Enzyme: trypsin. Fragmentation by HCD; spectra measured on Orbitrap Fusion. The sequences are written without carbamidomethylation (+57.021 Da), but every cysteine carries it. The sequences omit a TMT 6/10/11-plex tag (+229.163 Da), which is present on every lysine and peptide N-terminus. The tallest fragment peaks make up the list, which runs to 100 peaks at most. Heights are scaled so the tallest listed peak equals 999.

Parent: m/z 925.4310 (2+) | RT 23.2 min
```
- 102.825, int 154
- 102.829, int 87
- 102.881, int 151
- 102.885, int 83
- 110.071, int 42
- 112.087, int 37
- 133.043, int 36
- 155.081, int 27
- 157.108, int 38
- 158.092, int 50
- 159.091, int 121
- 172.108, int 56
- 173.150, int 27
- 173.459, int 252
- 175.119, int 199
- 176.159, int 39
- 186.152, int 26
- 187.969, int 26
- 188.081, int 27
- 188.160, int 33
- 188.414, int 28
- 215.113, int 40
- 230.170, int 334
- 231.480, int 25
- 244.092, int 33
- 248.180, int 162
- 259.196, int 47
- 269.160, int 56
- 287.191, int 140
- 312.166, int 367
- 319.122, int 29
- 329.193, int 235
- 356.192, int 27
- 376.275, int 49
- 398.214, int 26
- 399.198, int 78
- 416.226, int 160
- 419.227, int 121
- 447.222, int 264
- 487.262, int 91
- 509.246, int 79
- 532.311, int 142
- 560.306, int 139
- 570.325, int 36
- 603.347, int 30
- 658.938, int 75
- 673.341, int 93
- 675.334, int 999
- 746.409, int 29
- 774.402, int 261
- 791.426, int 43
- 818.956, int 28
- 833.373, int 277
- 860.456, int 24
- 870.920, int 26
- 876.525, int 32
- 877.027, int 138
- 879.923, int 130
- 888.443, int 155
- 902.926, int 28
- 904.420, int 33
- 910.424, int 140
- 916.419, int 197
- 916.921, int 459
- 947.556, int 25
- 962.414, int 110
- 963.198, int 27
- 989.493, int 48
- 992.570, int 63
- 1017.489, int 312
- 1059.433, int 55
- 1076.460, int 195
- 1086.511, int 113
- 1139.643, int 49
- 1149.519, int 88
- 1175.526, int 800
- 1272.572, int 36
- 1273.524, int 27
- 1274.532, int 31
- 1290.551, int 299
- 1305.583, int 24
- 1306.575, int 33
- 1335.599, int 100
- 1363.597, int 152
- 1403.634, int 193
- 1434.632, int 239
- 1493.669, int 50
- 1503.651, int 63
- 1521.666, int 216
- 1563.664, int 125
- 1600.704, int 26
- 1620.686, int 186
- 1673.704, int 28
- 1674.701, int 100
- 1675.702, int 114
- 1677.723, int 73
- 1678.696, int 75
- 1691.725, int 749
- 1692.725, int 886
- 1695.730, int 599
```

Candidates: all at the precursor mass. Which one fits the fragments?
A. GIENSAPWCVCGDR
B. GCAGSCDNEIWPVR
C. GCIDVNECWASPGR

Answer: C
Per candidate, the matched b and y ions number 3 for A, 5 for B and 22 for C.

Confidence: 99%
Peaks accounted for:
m/z 112.09: imm R-NH3
m/z 133.04: imm C(cam)
m/z 155.08: int(PG)
m/z 157.11: y1-H2O
m/z 158.09: y1-NH3
m/z 159.09: imm W
m/z 175.12: y1
m/z 215.11: y2-NH3
m/z 230.17: cleaved tag
m/z 244.09: int(NE)
m/z 259.20: a1
m/z 287.19: b1
m/z 312.17: y3-NH3
m/z 329.19: y3
m/z 398.21: y4-H2O
m/z 399.20: y4-NH3
m/z 416.23: y4
m/z 419.23: a2
m/z 447.22: b2
m/z 487.26: y5
m/z 532.31: a3
m/z 560.31: b3
m/z 673.34: y6
m/z 675.33: b4
m/z 746.41: a5
m/z 774.40: b5
m/z 833.37: y7
m/z 888.44: b6
m/z 916.42: precursor-H2O++
m/z 916.92: precursor-NH3++
m/z 962.41: y8
m/z 989.49: a7
m/z 1017.49: b7
m/z 1059.43: y9-NH3
m/z 1076.46: y9
m/z 1175.53: y10
m/z 1273.52: y11-NH3
m/z 1274.53: y11-NH3 iso1
m/z 1290.55: y11
m/z 1335.60: a9
m/z 1363.60: b9
m/z 1403.63: y12
m/z 1434.63: b10
m/z 1493.67: a11
m/z 1503.65: b11-H2O
m/z 1521.67: b11
m/z 1563.66: y13
m/z 1600.70: b12-H2O